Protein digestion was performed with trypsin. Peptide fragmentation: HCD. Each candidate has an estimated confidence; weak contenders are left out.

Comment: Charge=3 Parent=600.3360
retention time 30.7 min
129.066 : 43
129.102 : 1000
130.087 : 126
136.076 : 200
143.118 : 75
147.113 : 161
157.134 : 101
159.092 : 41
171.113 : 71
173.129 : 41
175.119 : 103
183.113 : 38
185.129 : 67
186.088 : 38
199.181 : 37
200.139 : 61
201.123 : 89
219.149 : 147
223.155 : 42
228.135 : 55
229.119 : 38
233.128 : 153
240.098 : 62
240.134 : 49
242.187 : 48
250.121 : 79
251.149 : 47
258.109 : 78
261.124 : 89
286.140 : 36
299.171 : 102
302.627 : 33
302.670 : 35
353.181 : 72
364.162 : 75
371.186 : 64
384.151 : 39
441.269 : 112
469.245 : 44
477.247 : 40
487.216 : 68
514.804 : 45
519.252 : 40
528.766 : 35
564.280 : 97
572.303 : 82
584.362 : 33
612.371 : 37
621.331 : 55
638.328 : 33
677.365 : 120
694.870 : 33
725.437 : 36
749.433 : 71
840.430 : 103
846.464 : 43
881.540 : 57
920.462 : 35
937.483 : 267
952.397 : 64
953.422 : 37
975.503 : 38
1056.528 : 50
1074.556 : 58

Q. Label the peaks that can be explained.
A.
147.113	y1
250.121	y2
364.162	y3
477.247	y4
564.280	y5
677.365	y6
840.430	y7
937.483	y8
469.245	y8++
242.187	b2
612.371	b5
129.102	y1-H2O
130.087	y1-NH3
920.462	y8-NH3
1056.528	y9-H2O
528.766	y9-H2O++
136.076	imm. Y

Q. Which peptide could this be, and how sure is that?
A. IKEQLLHPYLSLNCK
How sure: firm, 99%